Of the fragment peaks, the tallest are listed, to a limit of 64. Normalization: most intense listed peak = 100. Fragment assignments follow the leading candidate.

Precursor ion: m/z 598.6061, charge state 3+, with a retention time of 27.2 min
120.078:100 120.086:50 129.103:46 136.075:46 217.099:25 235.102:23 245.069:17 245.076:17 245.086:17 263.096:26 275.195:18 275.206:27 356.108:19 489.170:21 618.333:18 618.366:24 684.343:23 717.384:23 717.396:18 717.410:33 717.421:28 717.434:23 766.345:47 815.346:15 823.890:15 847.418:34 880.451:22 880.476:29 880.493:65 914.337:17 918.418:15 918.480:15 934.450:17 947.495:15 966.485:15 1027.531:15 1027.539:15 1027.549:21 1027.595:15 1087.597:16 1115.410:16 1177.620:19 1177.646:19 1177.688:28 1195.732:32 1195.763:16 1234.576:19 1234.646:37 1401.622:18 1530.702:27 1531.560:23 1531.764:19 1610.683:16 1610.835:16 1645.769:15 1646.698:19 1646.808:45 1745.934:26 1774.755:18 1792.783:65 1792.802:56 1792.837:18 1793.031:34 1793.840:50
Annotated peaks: y2 +KK = 275.206; y5 +DLD = 618.333; y6 +V = 717.410; y7 +Y = 880.476; y8 +F = 1027.549; y12^2 = 766.345; y13 +D = 1646.698; y13^2 = 823.890; b2 +FD = 263.096; b7 = 914.337; y1-H2O = 129.103; b2-H2O = 245.086; b4-H2O = 489.170; b13-H2O^2 = 815.346; a2 = 235.102; immonium F = 120.078; immonium Y = 136.075
Interpretation: FDEDEMFYVDLDKK - 99%
Formula: C81H116N16O28S
Calculated mass: 1792.7866 Da
Matched intensity: 31%
Precursor neutral mass: 1792.796 Da
Order not fixed by the main ion series: E3-M6, D10-D12

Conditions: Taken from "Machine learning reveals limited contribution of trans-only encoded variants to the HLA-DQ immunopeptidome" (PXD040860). Sample organism: Homo sapiens. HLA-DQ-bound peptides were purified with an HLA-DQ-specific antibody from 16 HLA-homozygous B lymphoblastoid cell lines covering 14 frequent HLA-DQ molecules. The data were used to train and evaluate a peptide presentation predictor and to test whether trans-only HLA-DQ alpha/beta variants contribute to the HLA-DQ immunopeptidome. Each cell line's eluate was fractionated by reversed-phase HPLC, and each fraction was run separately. The analysis was done without digesting the sample with a protease. The mass spectrometer used for acquisition was TripleTOF 5600.